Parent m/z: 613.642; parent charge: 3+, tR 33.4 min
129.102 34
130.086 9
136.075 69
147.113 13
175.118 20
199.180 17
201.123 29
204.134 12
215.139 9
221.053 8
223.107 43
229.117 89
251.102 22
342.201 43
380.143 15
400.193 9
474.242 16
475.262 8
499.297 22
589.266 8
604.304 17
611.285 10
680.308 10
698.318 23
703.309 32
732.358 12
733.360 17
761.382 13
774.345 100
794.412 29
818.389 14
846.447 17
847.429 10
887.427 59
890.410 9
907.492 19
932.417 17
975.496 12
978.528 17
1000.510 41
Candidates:
1. RNEPNSYAISFRAEGK, 99%
Modified residues: none | Share of listed intensity explained: 29% | Backbone bonds with an ion: 8 of 15 | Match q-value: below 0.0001 | Protein match: 1-phosphatidylinositol 4,5-bisphosphate phosphodiesterase gamma-1 (PLCG1, P19174)
Annotation:
129.102 34 y1-H2O
130.086 9 y1-NH3
136.075 69 imm(Y)
147.113 13 y1
175.118 20 none
199.180 17 none
201.123 29 none
204.134 12 y2
215.139 9 none
221.053 8 none
223.107 43 none
229.117 89 none
251.102 22 none
342.201 43 none
380.143 15 none
400.193 9 b3
474.242 16 none
475.262 8 none
499.297 22 none
589.266 8 none
604.304 17 none
611.285 10 b5
680.308 10 b6-H2O
698.318 23 b6
703.309 32 none
732.358 12 none
733.360 17 none
761.382 13 none
774.345 100 none
794.412 29 y7
818.389 14 b14 2+
846.447 17 none
847.429 10 none
887.427 59 none
890.410 9 none
907.492 19 y8
932.417 17 b8
975.496 12 none
978.528 17 y9
1000.510 41 none

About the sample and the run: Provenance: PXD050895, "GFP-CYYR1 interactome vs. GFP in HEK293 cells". The biological material was derived from Homo sapiens. Recorded for this sample: strain: HEK293; material: cell lysate; extract: GFP-Trap affinity pull-down. The protease used was trypsin. The instrument in this experiment was Q Exactive HF-X; ions were fragmented by HCD.